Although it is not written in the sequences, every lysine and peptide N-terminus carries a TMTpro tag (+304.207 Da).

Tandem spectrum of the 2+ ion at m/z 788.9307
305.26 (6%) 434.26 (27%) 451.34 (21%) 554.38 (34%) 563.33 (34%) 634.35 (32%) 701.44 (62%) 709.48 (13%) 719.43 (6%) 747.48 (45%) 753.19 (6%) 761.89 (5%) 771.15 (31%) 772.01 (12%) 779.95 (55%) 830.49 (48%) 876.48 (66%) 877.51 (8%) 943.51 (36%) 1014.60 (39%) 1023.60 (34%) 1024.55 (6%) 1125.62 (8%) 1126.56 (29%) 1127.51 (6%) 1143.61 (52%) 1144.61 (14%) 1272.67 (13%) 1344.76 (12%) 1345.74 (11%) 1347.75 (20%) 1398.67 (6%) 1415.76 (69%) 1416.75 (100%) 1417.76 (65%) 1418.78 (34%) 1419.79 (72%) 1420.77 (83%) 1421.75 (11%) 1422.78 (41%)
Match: EEALEFCK
ID confidence: high, 99%
Calculated monoisotopic mass: 1575.8464 Da
Precursor mass error: +0.3 ppm
Matched intensity: 52%
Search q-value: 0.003
Source protein: Pyruvate carboxylase (Pcb, Q0E9E2)
Species: Drosophila melanogaster
Neutral mass: 1575.847 Da
Order taken from the database: none
Fragment assignments:
mz,ion
876.48,b5
701.44,y3
779.95,prec-H2O^2
1143.61,y7
830.49,y4
747.48,b4
1014.60,y6
943.51,y5
1023.60,b6
563.33,b2
554.38,y2
634.35,b3
1126.56,b7
434.26,b1
451.34,y1
1144.61,y7 iso1
1125.62,y7-H2O
877.51,b5 iso1
719.43,a4
1024.55,b6 iso1
1127.51,b7 iso1

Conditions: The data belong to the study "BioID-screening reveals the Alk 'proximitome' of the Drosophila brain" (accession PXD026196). The specimen is from Drosophila melanogaster. Digestion enzyme: trypsin. Tandem mass spectra were obtained on Orbitrap Fusion Lumos by means of CID fragmentation. Fragment m/z values are accurate only to about 0.5.